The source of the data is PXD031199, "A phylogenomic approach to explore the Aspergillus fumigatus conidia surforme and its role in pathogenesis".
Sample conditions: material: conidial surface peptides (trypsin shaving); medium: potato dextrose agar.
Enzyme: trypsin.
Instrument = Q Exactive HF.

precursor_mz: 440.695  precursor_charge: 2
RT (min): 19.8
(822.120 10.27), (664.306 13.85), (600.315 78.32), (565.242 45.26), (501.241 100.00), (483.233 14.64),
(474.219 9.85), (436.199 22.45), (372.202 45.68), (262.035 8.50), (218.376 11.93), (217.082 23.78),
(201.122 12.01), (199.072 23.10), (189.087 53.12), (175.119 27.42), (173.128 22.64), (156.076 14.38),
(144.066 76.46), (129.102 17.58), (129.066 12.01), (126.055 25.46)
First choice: DTVENM[+15.9949]R
Conf.: firm, 99%
Lower-ranked matches: -
Modified residues: oxidation on M6
Formula: C33H57N11O15S
Theoretical neutral mass: 879.3756 Da
Bonds covered: 4 of 6
Cleavage: one end was not made by the enzyme
Order taken from the database: D1-T2, N5-M6
Annotated peaks: 175.119 [y1], 189.087 [a2], 199.072 [b2-18], 217.082 [b2], 372.202 [y3-64], 436.199 [y3], 501.241 [y4-64], 565.242 [y4], 600.315 [y5-64], 664.306 [y5]